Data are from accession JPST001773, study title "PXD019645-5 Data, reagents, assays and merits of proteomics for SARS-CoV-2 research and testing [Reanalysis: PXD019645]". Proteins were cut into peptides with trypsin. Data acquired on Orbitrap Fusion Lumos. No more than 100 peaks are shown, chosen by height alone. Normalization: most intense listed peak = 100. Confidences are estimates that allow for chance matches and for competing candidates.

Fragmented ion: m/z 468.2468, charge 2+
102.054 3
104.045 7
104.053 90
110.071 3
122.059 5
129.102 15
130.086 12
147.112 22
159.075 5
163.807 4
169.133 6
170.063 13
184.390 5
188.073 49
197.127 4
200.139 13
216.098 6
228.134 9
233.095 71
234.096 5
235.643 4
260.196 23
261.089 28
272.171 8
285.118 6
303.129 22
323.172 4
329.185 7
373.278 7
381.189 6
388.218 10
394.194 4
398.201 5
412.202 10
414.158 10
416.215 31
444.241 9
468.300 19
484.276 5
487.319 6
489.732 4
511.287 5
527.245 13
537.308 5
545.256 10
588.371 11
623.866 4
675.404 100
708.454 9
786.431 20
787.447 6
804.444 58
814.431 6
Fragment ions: 675.404 y6, 104.053 imm. M, 233.095 a2, 804.444 y7, 416.215 internal-STNL, 261.089 b2, 260.196 y2, 303.129 internal-STN, 147.112 y1, 786.431 y7-H2O, 129.102 y1-H2O, 200.139 internal-NL-CO, 130.086 y1-NH3, 588.371 y5, 228.134 internal-NL, 373.278 y3, 285.118 internal-STN-H2O, 216.098 internal-TN, 487.319 y4, 234.096 a2 13C, 102.054 imm. E
Proposed sequence: MESTNLLK 0.99
Mods: none
Formula: C39H70N10O14S
Calculated mass: 934.4794 Da
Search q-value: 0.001
Neutral mass: 934.479 Da
Order taken from the database: none